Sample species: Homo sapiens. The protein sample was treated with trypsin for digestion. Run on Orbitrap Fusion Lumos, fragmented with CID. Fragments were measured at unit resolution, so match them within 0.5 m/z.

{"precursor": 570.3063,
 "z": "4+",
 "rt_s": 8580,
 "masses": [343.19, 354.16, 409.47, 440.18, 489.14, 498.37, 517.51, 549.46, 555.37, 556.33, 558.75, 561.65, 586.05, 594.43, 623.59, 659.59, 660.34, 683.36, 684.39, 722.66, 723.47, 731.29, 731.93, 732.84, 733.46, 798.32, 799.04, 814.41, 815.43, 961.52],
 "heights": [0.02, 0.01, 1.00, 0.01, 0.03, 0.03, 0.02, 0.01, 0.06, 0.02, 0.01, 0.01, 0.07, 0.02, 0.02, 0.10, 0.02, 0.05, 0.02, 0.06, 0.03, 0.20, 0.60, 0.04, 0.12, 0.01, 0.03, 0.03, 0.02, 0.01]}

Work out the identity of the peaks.
498.37  y4
409.47  y6++ +YR
517.51  y8++ +TD
586.05  y9++ +H
659.59  y10++ +F
343.19  b1 +[TMT6plex]-I
555.37  b3 +PD
683.36  b4 +Q
814.41  b5 +M
961.52  b6 +F
731.29  b10++
556.33  b3 iso1
684.39  b4 iso1
815.43  b5 iso1

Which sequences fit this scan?
[TMT6plex]-IPDQMFFHTDYRPLIR
Estimated confidence: 0.99

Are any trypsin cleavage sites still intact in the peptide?
None were missed.

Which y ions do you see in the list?
y4, y6, y8, y9 and y10.

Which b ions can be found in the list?
b1, b3, b4, b5, b6 and b10.